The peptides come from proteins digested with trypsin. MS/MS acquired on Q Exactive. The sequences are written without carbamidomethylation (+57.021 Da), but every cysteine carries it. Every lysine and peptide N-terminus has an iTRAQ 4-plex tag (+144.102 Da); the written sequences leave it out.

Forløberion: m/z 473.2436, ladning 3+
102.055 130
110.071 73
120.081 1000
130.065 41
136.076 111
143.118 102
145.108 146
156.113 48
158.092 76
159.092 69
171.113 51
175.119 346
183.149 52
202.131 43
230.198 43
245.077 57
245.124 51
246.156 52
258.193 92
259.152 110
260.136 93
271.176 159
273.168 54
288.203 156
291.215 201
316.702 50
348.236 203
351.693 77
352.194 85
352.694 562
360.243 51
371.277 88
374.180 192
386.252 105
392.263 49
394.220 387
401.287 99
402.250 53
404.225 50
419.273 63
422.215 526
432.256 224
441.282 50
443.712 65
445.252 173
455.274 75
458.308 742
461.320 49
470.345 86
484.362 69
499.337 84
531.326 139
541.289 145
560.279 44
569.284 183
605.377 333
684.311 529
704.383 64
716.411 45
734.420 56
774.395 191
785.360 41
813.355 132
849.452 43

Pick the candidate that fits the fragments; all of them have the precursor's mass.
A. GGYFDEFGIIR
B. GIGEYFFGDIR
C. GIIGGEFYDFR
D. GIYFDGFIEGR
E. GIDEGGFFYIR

Result: A, GGYFDEFGIIR. Series b and y, matched ions: 13 for A, 3 for B, 3 for C, 2 for D and 3 for E.

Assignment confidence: confident
Peaks accounted for:
- imm(F), 120.081
- y4, 458.308
- b5, 684.311
- b3, 422.215
- a3, 394.220
- y1, 175.119
- y5, 605.377
- b4, 569.284
- y2-NH3, 271.176
- y2, 288.203
- whole tag, 145.108
- a4, 541.289
- b6, 813.355
- imm(E), 102.055
- imm(Y), 136.076
- b2, 259.152
- int. GI-CO, 143.118
- y3, 401.287
- y1-NH3, 158.092
- int. DE, 245.077
- y6, 734.420
- int. GI, 171.113
- y4-NH3, 441.282
- y6-H2O, 716.411
- y7, 849.452
- b1, 202.131
- a6, 785.360